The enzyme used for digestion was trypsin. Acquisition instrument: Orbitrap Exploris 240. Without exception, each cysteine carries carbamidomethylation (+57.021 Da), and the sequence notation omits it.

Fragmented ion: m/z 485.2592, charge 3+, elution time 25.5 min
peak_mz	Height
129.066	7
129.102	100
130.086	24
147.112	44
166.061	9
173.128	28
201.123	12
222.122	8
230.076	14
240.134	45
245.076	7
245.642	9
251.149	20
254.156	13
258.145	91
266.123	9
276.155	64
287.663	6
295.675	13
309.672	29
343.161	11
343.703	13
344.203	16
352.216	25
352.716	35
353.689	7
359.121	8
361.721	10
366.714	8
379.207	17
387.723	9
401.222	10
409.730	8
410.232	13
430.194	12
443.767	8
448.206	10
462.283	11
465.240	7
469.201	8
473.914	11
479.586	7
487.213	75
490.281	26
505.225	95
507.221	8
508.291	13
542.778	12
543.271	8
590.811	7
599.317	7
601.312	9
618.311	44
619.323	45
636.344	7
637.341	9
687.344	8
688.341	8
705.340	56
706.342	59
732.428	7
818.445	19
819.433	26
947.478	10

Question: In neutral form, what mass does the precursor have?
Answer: Applying (m/z − 1.00728) × 3 yields 1452.756 Da.

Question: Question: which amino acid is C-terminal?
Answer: K, that is, lysine.

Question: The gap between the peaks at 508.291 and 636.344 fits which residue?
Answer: Observed difference: 128.053. Matching residue: glutamine (Q). Residue mass: 128.059.

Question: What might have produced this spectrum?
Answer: EKIHQISLGGDEK, 99%

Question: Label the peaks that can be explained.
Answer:
129.102,y1-18
130.086,y1-17
147.112,y1
173.128,internal-IS-28
201.123,internal-IS
230.076,internal-GGD
240.134,b2-18
245.076,internal-DE
245.642,b4-18^2
251.149,internal-IH
258.145,b2
266.123,internal-HQ
276.155,y2
309.672,b5-18^2
343.161,internal-LGGD
359.121,internal-GGDE
379.207,internal-IHQ
409.730,b7-18^2
430.194,y4-18
448.206,y4
465.240,y9-17^2
479.586,precursor-17^3
487.213,y5-18
490.281,b4-18
505.225,y5
508.291,b4
618.311,y6
619.323,b5-17
636.344,b5
705.340,y7
818.445,b7-18
819.433,b7-17

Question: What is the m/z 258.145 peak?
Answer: That's b2 at m/z 258.145, in other words the first 2 residues (EK), charge 1+.

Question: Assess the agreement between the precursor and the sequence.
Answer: Theoretical m/z = 485.2597, thus error = -1.0 ppm.

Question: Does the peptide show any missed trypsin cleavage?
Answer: Number missed: 1, directly after K2.